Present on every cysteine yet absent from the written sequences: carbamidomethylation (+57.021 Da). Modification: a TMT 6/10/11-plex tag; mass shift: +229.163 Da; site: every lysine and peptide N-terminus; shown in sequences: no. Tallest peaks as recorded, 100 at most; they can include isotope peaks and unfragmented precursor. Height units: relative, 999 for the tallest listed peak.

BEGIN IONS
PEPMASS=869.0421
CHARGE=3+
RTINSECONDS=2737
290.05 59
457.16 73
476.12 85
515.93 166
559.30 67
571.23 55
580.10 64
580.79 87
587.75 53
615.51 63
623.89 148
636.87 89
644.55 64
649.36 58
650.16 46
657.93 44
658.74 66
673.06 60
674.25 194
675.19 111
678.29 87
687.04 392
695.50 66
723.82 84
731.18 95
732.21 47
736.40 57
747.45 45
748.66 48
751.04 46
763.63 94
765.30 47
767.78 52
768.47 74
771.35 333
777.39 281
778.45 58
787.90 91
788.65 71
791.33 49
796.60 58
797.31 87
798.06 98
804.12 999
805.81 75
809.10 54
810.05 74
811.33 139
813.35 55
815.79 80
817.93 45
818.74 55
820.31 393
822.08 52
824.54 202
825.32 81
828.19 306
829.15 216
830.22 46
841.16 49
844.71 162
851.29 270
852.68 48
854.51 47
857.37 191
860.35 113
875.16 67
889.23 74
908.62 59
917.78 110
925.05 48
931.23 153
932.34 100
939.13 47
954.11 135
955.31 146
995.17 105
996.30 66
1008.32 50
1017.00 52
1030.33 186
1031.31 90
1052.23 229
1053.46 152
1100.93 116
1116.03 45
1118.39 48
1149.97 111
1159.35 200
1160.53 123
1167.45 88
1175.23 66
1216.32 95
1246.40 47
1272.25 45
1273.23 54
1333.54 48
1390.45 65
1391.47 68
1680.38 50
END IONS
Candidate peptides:
  AEENNSGVESSGYGS[Phospho]PGPTWDR (near certain, 98%)
Elemental formula: C103[13C]4H159N29[15N]O44P | Monoisotopic mass: 2604.0969 Da | Precursor error: +2.9 ppm | Bonds covered: 15 of 21 | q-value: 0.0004 | Order not shown by the fragments: A1-N4, N5-G7, P18-T19
Labelled peaks:
290.05 y2
476.12 y3
587.75 y11-H3PO4²⁺
636.87 y11²⁺
673.06 b4
674.25 y5
675.19 y5 iso1
687.04 b12-H2O²⁺
723.82 y13²⁺
731.18 y6
732.21 y6 iso1
777.39 b13²⁺
805.81 b14²⁺
828.19 y7
857.37 y16-H2O²⁺ or b6-NH3
917.78 y18-H3PO4²⁺ or b17-H3PO4²⁺
931.23 b7
932.34 b7 iso1
995.17 y8
996.30 y8 iso1
1030.33 b8
1031.31 b8 iso1
1052.23 y9
1159.35 b9
1160.53 b9 iso1
1216.32 b21²⁺
1246.40 b10
1272.25 y11
1333.54 b11
1390.45 b12
1391.47 b12 iso1

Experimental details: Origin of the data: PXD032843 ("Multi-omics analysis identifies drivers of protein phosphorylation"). The origin of the sample is Mus musculus. Conditions of this sample: strain: Collaborative Cross strains (mixed in multiplex); material: liver; treatment: fasted 6 hours; extract: Fe-NTA phosphopeptide enrichment; multiplexed samples: male and female mice of 58 Collaborative Cross strains plus pooled reference. The digest was prepared with trypsin. Fragmented using CID. Fragment tolerance: 0.5 m/z.